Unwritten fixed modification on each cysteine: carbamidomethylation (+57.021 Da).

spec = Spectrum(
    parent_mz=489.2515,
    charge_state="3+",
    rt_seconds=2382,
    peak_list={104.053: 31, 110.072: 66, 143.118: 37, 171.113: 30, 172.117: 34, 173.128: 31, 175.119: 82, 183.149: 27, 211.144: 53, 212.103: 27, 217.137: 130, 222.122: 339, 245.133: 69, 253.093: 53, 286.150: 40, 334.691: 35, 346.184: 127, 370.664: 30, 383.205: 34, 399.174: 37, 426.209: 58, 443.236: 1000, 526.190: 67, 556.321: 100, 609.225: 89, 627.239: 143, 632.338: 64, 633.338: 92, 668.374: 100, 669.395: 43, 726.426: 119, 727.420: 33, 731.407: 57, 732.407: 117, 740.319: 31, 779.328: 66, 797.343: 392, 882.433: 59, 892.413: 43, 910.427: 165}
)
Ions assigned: 175.119 -> y1, 346.184 -> y4, 443.236 -> y5, 222.122 -> y5++, 556.321 -> y6, 726.426 -> y8, 253.093 -> b2, 526.190 -> b5, 627.239 -> b6, 740.319 -> b7, 370.664 -> b7++, 797.343 -> b8, 399.174 -> b8++, 910.427 -> b9, 426.209 -> y5-NH3, 609.225 -> b6-H2O, 779.328 -> b8-H2O, 892.413 -> b9-H2O, 882.433 -> a9, 143.118 -> internal LG-CO, 171.113 -> internal LG, 183.149 -> internal LP-CO, 211.144 -> internal LP, 212.103 -> internal PGG, 110.072 -> H immonium
Best match: HDSADTLGLLPGGGR
Match confidence: high
Also possible: none
Modifications: none
Error: +0.4 ppm
Bonds covered: 9 of 14
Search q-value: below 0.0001
From protein: NADH-quinone oxidoreductase subunit J (nuoJ, Q0RRV9)
Species: Frankia alni

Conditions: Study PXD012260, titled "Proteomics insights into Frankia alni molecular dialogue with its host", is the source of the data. The biological material was derived from Frankia alni ACN14a. Recorded for this sample: strain: ACN14a. For digestion, trypsin was used. Acquired on Q Exactive.